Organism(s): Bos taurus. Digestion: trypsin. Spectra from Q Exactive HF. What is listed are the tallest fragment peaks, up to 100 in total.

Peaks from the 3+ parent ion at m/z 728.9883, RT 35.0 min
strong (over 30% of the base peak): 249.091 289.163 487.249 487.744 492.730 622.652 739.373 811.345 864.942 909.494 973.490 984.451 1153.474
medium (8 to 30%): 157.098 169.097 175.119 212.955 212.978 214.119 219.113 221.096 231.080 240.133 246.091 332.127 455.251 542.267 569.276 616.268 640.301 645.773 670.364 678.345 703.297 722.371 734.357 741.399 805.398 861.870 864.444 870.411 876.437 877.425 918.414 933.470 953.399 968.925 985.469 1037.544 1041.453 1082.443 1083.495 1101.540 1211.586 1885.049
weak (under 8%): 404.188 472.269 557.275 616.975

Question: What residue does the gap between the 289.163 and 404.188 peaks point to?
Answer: Between the peaks lies a gap of 115.025, matching aspartate (D), for which the residue mass is 115.027.

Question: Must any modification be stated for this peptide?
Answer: Yes. To report: oxidation on M1.

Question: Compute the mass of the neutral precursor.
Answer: From (m/z − 1.00728) × 3 we get 2183.943 Da.

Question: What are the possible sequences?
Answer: M(+15.99)TTLTPAYHAESYSPDDNR
Confidence in the match: confident
Other candidates: nothing close

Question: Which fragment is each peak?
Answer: 175.119 y1, 289.163 y2, 404.188 y3, 616.268 y5, 703.297 y6, 953.399 y8, 1082.443 y9, 1153.474 y10, 645.773 y11^2, 811.345 y14^2, 861.870 y15^2, 918.414 y16^2, 968.925 y17^2, 249.091 b2, 231.080 b2-H2O, 332.127 b3-H2O, 221.096 a2
Likely co-fragmented peptide: SGSHTVAVMNVGAPAAGM(+15.99)NAAVR, 3+, precursor 728.69. Ions: 640.301 b7, 734.357 y7, 739.373 b8, 805.398 y8, 870.411 b9, 876.437 y9, 973.490 y10, 984.451 b10, 1101.540 y12, 1211.586 b13